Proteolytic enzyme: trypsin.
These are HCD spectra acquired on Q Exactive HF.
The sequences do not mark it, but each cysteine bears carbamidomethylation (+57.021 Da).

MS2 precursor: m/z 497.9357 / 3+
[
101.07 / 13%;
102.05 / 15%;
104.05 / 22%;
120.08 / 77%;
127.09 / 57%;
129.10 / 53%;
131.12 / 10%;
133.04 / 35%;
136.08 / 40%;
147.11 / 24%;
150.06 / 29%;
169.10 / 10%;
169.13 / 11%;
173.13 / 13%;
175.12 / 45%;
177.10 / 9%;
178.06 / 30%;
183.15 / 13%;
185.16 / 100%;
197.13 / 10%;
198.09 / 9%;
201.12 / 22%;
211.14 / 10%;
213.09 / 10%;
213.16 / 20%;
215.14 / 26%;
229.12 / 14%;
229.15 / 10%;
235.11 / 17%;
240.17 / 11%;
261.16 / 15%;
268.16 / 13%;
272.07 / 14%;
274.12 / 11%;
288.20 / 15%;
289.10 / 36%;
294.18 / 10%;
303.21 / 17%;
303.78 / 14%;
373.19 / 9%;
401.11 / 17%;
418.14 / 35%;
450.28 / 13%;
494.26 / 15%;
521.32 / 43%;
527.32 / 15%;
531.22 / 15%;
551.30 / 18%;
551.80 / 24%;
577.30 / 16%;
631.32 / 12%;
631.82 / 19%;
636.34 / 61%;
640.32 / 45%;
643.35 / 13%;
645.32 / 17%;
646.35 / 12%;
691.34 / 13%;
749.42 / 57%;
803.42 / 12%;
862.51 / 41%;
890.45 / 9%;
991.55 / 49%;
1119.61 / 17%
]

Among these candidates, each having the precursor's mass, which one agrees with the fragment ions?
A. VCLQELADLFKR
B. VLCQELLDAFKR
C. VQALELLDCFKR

VLCQELLDAFKR, labeled B. Matched b and y fragment ions: 8 for A, 13 for B and 3 for C.

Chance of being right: 0.99
Peaks accounted for:
Imm-Q: 101.07
Imm-E: 102.05
Imm-F: 120.08
Imm-C(cam): 133.04
y1: 175.12
a2: 185.16
internal LD-CO: 201.12
b2: 213.16
internal LD: 229.12
y4++: 261.16
internal LC: 274.12
internal CQ: 289.10
y2: 303.21
b3: 373.19
internal CQE: 418.14
y3: 450.28
y4: 521.32
internal LCQE: 531.22
y9-H2O++: 551.30
y9-NH3++: 551.80
y10-H2O++: 631.32
y10-NH3++: 631.82
y5: 636.34
y10++: 640.32
y6: 749.42
y7: 862.51
y8: 991.55
y9: 1119.61